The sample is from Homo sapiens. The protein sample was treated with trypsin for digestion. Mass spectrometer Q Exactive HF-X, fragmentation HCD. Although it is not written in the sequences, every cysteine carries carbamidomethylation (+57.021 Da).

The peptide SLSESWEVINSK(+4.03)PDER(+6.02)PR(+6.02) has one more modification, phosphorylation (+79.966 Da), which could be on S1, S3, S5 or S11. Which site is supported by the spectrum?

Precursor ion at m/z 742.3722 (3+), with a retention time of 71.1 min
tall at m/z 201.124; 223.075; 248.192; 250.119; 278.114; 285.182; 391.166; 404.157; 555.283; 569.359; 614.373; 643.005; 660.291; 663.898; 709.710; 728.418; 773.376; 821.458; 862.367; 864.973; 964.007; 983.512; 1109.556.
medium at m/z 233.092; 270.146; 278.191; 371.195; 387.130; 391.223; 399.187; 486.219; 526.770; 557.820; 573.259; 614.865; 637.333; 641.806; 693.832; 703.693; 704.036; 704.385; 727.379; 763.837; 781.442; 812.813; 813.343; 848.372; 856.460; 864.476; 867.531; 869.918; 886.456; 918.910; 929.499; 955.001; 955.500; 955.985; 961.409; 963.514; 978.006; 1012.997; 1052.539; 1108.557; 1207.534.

Position of the modification: S3. Written out: SLS(+79.97)ESWEVINSK(+4.03)PDER(+6.02)PR(+6.02). b2 at 201.124 and y16^2+ at 1012.997: consistent with S3, not with S1. For y14^2+ at 864.973 and y15^2+ at 929.499, S3 gives a match and placement on S5 gives none. Judged by y12^2+ at 728.418, y13^2+ at 821.458 and y14^2+ at 864.973, the fit is to S3 and not to S11.

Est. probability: 0.99
Peak assignments:
mz,ion
864.973,y14^2+
964.007,y16-H3PO4^2+
821.458,y13^2+
728.418,y12^2+
663.898,y11^2+
709.710,precursor-H3PO4^3+
285.182,y4^2+
569.359,y4
201.124,b2
557.820,y9^2+
929.499,y15^2+
781.442,y6
270.146,b3-H3PO4
1012.997,y16^2+
399.187,b4-H3PO4
856.460,y14-NH3^2+
486.219,b5-H3PO4
278.191,y2
391.223,y6^2+